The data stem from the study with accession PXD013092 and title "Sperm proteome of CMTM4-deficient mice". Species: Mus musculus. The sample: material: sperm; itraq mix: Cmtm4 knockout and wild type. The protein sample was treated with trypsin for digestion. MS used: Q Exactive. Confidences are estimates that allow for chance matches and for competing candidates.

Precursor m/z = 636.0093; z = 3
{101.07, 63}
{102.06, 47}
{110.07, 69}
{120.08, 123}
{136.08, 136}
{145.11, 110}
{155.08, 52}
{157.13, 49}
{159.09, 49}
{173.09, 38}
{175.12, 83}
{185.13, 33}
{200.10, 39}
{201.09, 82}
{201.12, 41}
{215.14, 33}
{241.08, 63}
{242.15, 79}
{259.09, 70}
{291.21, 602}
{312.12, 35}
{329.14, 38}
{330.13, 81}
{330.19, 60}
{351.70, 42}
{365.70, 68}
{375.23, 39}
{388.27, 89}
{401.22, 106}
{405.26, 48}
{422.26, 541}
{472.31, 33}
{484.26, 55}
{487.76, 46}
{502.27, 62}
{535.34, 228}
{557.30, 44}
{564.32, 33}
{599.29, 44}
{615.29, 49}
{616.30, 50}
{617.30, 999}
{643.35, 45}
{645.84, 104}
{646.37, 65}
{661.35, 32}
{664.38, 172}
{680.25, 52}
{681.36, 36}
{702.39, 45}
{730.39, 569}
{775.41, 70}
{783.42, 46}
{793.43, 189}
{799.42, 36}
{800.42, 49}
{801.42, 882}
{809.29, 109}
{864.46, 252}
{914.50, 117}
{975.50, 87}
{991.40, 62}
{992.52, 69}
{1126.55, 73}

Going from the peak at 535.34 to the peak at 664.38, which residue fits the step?
That is a gap of 129.04, so it matches glutamate (E) (residue mass 129.04).

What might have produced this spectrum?
(itraq4)-GQATDIAIQAEEIMK(itraq4)
Chance of being right: 99%

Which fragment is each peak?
{"101.07": "imm Q", "102.06": "imm E", "145.11": "whole tag", "155.08": "AT-H2O internal", "157.13": "IA-CO internal", "173.09": "AT internal", "185.13": "IA internal", "200.10": "QA internal", "201.09": "AE internal", "241.08": "EE-H2O internal", "242.15": "IQ internal", "259.09": "EE internal", "291.21": "y1+", "312.12": "AEE-H2O internal", "329.14": "QAE internal", "330.13": "AEE internal", "330.19": "b2+", "401.22": "b3+", "422.26": "y2+", "484.26": "b4-H2O+", "487.76": "y7-H2O++", "502.27": "b4+", "535.34": "y3+", "599.29": "b5-H2O+", "617.30": "b5+", "646.37": "y4-H2O+", "664.38": "y4+", "702.39": "a6+", "730.39": "b6+", "775.41": "y5-H2O+", "783.42": "b7-H2O+", "793.43": "y5+", "801.42": "b7+", "864.46": "y6+", "914.50": "b8+", "975.50": "y7-NH3+", "992.52": "y7+"}

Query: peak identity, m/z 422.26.
The peak at m/z 422.26 is the ion y2+, which here means the last 2 residues (MK), charge 1+.